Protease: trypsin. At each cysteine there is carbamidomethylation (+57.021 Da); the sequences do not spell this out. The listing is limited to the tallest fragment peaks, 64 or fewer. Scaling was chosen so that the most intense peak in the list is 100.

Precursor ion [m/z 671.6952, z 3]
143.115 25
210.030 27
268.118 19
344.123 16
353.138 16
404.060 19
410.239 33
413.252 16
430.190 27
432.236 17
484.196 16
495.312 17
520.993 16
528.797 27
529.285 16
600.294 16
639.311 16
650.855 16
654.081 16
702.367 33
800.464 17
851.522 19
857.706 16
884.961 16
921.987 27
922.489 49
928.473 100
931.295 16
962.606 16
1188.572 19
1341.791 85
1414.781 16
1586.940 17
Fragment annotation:
- 702.37: y6
- 928.47: y8
- 528.80: y9(2+)
- 650.86: y11(2+)
- 921.99: y16(2+)
- 600.29: b6
- 484.20: b5-17
- 143.12: a2
- 430.19: int VDQS
- 922.49: y16(2+)+i
Candidate: AVDQSVLLMKPETELSPR (highly likely)
Mods: none; Calculated mass: 2012.0612 Da; Precursor error: +1.3 ppm; Cleavages seen: 6 of 17; Order not fixed by the main ion series: A1-V2, D3-V6, L8-M9, P11-E12, T13-R18